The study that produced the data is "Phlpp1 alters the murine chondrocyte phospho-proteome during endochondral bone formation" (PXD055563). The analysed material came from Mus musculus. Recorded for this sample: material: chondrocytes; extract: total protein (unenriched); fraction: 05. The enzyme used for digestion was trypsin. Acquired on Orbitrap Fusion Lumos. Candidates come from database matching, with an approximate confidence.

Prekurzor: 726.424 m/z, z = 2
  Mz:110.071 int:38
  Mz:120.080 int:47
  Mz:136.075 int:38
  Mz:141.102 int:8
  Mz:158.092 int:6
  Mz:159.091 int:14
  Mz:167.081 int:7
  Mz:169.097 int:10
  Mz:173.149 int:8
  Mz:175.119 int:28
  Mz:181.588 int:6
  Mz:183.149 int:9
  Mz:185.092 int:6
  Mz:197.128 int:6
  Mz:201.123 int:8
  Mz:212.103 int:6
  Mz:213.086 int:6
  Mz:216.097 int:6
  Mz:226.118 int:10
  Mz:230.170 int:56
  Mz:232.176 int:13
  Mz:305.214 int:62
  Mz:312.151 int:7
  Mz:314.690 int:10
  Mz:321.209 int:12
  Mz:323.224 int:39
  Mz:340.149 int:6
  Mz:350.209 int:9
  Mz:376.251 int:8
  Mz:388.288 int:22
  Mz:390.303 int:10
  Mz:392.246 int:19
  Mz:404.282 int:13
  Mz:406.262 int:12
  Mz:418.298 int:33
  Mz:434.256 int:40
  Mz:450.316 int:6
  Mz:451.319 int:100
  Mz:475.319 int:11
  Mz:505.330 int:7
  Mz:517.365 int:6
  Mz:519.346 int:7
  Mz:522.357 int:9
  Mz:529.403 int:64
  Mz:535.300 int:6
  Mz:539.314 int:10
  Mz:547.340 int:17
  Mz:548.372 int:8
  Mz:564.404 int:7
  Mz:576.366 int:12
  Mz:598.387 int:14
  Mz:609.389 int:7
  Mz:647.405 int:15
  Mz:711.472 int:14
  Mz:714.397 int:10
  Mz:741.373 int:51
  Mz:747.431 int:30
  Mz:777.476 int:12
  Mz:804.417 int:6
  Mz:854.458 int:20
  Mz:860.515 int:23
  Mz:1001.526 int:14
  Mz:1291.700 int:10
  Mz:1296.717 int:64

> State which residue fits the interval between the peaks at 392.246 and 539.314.
Gap 147.068: phenylalanine (F), residue mass 147.068.

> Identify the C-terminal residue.
K, that is, lysine.

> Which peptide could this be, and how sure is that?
{"[TMTpro]-SFSDLFK[TMTpro]": 0.98}

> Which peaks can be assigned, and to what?
451.319 (y1); 598.387 (y2); 711.472 (y3); 392.246 (b1); 539.314 (b2); 741.373 (b4); 854.458 (b5); 1001.526 (b6); 120.080 (imm. F); 305.214 (tag ion)

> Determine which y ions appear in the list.
y1, y2 and y3.